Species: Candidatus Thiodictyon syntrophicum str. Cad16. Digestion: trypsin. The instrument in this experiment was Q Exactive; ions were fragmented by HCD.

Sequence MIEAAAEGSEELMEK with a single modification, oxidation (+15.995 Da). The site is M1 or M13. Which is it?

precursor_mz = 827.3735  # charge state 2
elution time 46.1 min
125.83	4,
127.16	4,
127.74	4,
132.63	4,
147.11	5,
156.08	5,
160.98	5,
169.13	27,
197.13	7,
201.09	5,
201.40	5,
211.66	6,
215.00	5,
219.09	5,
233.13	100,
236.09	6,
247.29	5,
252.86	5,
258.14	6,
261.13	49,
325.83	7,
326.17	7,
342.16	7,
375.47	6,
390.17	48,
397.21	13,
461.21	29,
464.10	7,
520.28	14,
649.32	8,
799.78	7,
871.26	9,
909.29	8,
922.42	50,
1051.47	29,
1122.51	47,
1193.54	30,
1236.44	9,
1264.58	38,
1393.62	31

The fragment evidence, b2 at 261.13, b3 at 390.17 and y8 at 922.42, agrees with M1 but not with M13. Position of the modification: M1. Written out: M[Oxidation]IEAAAEGSEELMEK.

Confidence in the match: confident
Annotation:
147.11,y1 +K
520.28,y4 +LME
649.32,y5 +E
922.42,y8 +GSE
1051.47,y9 +E
1122.51,y10 +A
1193.54,y11 +A
1264.58,y12 +A
1393.62,y13 +E
261.13,b2 +M[Oxidation]I
390.17,b3 +E
461.21,b4 +A
258.14,y2-18
197.13,b2-64
326.17,b3-64
397.21,b4-64
233.13,a2
201.09,internal EA